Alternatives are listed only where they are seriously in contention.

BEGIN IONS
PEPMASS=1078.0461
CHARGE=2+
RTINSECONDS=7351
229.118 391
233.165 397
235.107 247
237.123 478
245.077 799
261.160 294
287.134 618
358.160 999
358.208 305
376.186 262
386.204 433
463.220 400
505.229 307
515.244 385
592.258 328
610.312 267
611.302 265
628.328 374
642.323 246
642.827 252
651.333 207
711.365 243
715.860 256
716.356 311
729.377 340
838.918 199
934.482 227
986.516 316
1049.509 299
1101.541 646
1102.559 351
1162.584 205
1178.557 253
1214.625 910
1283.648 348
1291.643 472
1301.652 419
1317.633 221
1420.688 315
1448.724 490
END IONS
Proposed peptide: TANVELTKEDISFIDELFA, 99%
PTMs: none; Precursor error: +2.0 ppm; Explained intensity: 82%; Source protein: IolS (BATR1942_17900, A0ABM5M2W5); Species: Bacillus atrophaeus; Measured neutral mass: 2154.078 Da; Order not fixed by the main ion series: T1-N3, K8-E9, I14-D15, E16-L17, F18-A19
Fragment assignments: 237.123 y2, 287.134 b3, 386.204 b4, 515.244 b5, 628.328 b6, 729.377 b7, 986.516 b9, 1101.541 b10, 1214.625 b11, 1301.652 b12, 651.333 b12 2+, 1448.724 b13, 838.918 b15 2+, 610.312 b6-H2O, 611.302 b6-NH3, 711.365 b7-H2O, 1283.648 b12-H2O, 642.323 b12-H2O 2+, 715.860 b13-H2O 2+, 716.356 b13-NH3 2+, 358.208 a4, 229.118 int VE, 233.165 int FI-CO, 235.107 int SF, 245.077 int ED, 261.160 int FI, 358.160 int EDI, 376.186 int FID, 463.220 int DISF, 505.229 int FIDE, 642.827 b12-H2O 2+ isotope

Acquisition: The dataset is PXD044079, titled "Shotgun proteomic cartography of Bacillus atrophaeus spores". Origin (species): Bacillus atrophaeus ATCC 9372. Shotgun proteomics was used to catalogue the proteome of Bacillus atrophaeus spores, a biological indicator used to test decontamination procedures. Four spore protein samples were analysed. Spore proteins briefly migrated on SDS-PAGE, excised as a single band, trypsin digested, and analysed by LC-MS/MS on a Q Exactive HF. Conditions of this sample: strain: ATCC 9372; material: spores; extract: SDS-PAGE single band, trypsin digest. Protease used: trypsin. Mass spectrometer used: Q Exactive HF.